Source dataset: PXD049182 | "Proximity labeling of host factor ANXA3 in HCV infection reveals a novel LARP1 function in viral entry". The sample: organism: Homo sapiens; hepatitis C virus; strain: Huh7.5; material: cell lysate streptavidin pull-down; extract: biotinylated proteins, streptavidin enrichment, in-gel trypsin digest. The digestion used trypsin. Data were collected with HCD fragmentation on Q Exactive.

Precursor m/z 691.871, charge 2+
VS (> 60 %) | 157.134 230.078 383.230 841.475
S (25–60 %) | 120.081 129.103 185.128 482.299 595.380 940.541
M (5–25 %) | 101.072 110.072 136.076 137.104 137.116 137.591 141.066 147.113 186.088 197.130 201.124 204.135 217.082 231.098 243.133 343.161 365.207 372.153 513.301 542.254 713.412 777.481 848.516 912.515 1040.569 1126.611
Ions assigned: y1 (185.128) | y3 (383.230) | y4 (482.299) | y5 (595.380) | y7 (841.475) | y8 (912.515) | y9 (1040.569) | b2 (230.078) | b3 (343.161) | b5 (542.254) | y7-CH4SO (777.481) | int. VP (197.130) | Q immonium (101.072)
Putative peptide: DNIQAM(+15.99)VIVPTR(+10.01)
Reliability: 99%
Not ruled out: n/a
PTMs: oxidation on M6 and a heavy SILAC label on R12
Bonds covered: 8 of 11
Protein: Probable ATP-dependent RNA helicase DDX6 (DDX6, P26196)
Position in protein: 163-174
Residues whose order the peaks leave open: D1-N2, M6-V7, P10-T11